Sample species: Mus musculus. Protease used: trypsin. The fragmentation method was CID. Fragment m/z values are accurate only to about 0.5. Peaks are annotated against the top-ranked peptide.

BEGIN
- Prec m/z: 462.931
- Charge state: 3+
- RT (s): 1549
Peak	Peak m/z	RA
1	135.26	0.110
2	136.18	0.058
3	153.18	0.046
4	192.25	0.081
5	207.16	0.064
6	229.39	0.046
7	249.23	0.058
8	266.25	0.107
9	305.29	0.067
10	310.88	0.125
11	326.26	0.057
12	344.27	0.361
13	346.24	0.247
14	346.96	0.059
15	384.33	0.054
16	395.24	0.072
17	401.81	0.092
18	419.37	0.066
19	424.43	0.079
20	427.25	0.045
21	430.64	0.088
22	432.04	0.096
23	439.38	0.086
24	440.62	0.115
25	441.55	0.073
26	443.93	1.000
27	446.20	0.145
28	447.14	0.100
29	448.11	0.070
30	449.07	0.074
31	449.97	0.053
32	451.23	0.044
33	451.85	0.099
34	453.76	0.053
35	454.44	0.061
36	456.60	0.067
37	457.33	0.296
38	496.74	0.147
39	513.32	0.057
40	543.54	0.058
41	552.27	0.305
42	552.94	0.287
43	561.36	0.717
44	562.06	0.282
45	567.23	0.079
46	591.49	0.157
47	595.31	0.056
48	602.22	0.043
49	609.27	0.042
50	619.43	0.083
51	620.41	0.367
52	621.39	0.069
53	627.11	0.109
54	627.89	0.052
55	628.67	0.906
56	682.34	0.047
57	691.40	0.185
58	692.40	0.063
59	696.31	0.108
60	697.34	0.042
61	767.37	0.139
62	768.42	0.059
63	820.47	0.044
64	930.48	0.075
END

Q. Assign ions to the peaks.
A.
153.18 → y1 +K(+6.02)
344.27 → y3 +GK(+6.02)
457.33 → y4 +L
620.41 → y5 +Y
310.88 → y5++
691.40 → y6 +A
346.24 → y6++
820.47 → y7 +E
446.20 → y8++ +A
496.74 → y9++ +T
561.36 → y10++ +E
628.67 → y11++ +K(+6.02)
266.25 → b2 +MK(+6.02)
395.24 → b3 +E
567.23 → b5 +TA
696.31 → b6 +E
767.37 → b7 +A
384.33 → b7++
930.48 → b8 +Y
326.26 → y3-H2O
439.38 → y4-H2O
401.81 → y7-H2O++
552.27 → y10-H2O++
619.43 → y11-H2O++
621.39 → y5 isotope
692.40 → y6 isotope
697.34 → b6 isotope
768.42 → b7 isotope

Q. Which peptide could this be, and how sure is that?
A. MK(+6.02)ETAEAYLGK(+6.02)K(+6.02), 0.99

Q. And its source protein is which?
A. Endoplasmic reticulum chaperone BiP (Hspa5, P20029), residues 154 to 165.

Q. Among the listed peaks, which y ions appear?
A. y1, y3, y4, y5, y6, y7, y8, y9, y10 and y11.